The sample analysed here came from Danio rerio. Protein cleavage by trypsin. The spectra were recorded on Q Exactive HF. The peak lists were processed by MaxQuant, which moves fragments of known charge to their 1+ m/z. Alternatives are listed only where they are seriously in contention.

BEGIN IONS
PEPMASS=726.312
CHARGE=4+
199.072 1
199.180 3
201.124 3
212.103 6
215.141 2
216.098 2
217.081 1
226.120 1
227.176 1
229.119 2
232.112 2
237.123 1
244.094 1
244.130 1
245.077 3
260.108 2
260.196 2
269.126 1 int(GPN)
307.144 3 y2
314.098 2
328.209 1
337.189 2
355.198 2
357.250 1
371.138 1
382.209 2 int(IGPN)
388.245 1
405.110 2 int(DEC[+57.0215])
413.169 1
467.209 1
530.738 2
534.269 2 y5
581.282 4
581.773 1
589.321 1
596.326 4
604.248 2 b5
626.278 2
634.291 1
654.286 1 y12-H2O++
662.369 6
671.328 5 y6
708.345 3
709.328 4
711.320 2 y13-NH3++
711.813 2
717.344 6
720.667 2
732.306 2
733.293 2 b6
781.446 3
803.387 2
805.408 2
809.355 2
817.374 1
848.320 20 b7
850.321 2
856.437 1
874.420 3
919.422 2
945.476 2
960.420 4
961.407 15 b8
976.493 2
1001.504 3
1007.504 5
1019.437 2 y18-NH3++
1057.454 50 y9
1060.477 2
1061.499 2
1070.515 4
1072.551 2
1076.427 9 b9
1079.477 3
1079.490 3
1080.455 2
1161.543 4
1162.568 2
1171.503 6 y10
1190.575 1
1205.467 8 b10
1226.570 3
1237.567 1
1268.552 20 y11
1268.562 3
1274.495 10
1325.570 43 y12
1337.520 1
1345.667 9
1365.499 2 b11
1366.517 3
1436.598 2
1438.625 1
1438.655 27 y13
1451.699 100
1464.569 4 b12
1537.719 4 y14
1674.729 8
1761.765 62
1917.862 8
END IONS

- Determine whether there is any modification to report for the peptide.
  Yes. Reportable: carbamidomethylation on C4, carbamidomethylation on C11, carbamidomethylation on C18 and carbamidomethylation on C24.

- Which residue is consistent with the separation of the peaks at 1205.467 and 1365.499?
  Delta = 160.032; match: cysteine (C) with carbamidomethylation (residue mass 160.031).

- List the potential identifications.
  GRTC[+57.0215]EEDIDEC[+57.0215]VIGPNPC[+57.0215]EHGGLC[+57.0215]K, very strong

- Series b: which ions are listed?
  b5, b6, b7, b8, b9, b10, b11 and b12.

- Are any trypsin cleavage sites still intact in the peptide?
  Yes: after R2 (1 in all).

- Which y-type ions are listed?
  y2, y5, y6, y9, y10, y11, y12, y13 and y14.

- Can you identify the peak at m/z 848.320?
  Identity of m/z 848.320: b7 - the first 7 residues (GRTCEED), charge 1+.